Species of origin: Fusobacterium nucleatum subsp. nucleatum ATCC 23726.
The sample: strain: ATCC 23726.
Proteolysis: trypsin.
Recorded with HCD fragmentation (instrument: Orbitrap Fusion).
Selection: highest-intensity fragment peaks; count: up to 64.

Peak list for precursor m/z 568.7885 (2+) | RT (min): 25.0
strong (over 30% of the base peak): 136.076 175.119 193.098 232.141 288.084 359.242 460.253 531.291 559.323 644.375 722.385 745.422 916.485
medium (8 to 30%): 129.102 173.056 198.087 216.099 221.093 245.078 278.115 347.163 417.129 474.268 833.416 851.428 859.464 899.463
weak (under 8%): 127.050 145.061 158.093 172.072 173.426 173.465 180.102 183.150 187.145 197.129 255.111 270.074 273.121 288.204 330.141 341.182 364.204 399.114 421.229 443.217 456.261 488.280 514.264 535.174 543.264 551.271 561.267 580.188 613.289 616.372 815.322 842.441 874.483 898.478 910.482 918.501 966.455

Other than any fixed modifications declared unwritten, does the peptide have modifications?
Yes, this peptide has deamidation on N8.

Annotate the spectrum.
136.076: immonium Y, 145.061: GN[+0.9840]-28 internal, 158.093: y1-17, 172.072: GN internal, 173.056: GN[+0.9840] internal, 175.119: y1, 193.098: a2, 198.087: NT-18 internal, 216.099: NT internal, 221.093: b2, 255.111: GNT-18 internal, 273.121: GNT internal, 278.115: b3, 288.204: y2, 359.242: y3, 421.229: y8-18^2, 456.261: y4-18, 474.268: y4, 514.264: y5-17, 531.291: y5, 644.375: y6, 745.422: y7, 842.441: y8-17, 859.464: y8, 898.478: y9-18, 899.463: y9-17, 916.485: y9

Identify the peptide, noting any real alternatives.
GYGNTLGN[+0.9840]ALR [99%]